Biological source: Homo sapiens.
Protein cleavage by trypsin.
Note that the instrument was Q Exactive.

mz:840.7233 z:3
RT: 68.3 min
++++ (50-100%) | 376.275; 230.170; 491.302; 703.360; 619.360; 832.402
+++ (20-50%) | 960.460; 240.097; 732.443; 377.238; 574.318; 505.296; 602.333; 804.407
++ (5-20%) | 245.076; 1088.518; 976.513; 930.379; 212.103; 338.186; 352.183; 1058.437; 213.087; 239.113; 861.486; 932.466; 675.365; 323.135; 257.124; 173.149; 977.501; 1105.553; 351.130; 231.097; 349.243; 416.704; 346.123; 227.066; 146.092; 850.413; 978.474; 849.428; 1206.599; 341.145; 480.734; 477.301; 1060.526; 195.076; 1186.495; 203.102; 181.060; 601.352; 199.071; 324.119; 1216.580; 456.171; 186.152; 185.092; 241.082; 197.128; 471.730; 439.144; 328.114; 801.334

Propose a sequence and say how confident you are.
(tmt)-FQS(ph)EEQQQTEDELQDK(tmt)
How sure: very strong, 99%
Other contenders: -

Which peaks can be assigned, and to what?
203.102 is internal-TE-CO | 213.087 is internal-TE-H2O | 227.066 is internal-ED-H2O | 230.170 is whole tag | 231.097 is internal-TE | 245.076 is internal-ED | 257.124 is internal-QQ | 328.114 is internal-TED-H2O | 346.123 is internal-TED | 349.243 is a1 | 376.275 is y1 | 377.238 is b1 | 477.301 is a2 | 491.302 is y2 | 505.296 is b2 | 574.318 is b3-H3PO4 | 601.352 is y3-H2O | 602.333 is y3-NH3 | 619.360 is y3 | 703.360 is b4-H3PO4 | 732.443 is y4 | 801.334 is b4 | 832.402 is b5-H3PO4 | 861.486 is y5 | 930.379 is b5 | 960.460 is b6-H3PO4 | 976.513 is y6 | 1058.437 is b6 | 1088.518 is b7-H3PO4 | 1105.553 is y7 | 1186.495 is b7 | 1206.599 is y8 | 1216.580 is b8-H3PO4